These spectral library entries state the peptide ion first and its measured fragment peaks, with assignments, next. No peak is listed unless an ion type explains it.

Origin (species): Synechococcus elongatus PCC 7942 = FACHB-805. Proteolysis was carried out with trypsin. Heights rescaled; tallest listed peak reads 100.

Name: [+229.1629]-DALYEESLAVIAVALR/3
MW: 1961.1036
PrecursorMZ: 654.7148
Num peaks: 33
136.08 100 imm(Y)
143.12 14 internal AV-CO
157.13 16 internal AL-CO
158.09 14 y1-NH3
171.11 18 internal AV
175.12 58 y1
185.13 19 internal AL
201.12 16 internal SL
230.17 25 intact tag
241.08 13 internal EE-H2O
242.15 11 internal AVA
259.09 18 internal EE
271.18 13 y2-NH3
284.20 26 internal LAV
288.20 11 y2
293.11 15 internal YE
342.21 13 y3-NH3
345.20 20 b1
355.23 18 internal AVIA
359.24 15 y3
416.23 28 b2
458.31 31 y4
529.32 97 b3
529.35 59 y5
642.43 81 y6
692.38 93 b4
741.50 58 y7
812.54 70 y8
821.42 73 b5
925.62 12 y9
950.47 33 b6
1019.49 68 b7-H2O
1037.50 48 b7
Probability: 90%

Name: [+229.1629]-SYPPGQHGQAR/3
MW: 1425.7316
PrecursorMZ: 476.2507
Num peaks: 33
110.07 49 imm(H)
136.08 10 imm(Y)
158.09 4 y1-NH3
175.12 17 y1
186.09 4 internal GQ
195.09 5 internal HG
229.13 4 y2-NH3
230.17 63 intact tag
246.16 4 y2
284.65 14 y5++
289.21 8 a1
317.20 33 b1
323.15 4 internal GQH
380.19 4 internal PPGQ
394.18 3 internal HGQA
414.21 4 y4-NH3
425.72 4 y8++
431.24 42 y4
452.27 21 a2
462.26 8 b2-H2O
474.24 4 y9++
480.27 100 b2
568.29 24 y5
577.32 4 b3
679.33 5 y6-NH3
696.35 4 y6
731.39 11 b5
736.35 5 y7-NH3
753.37 16 y7
831.46 4 a6
833.40 6 y8-NH3
850.43 16 y8
859.45 6 b6
Probability: 99%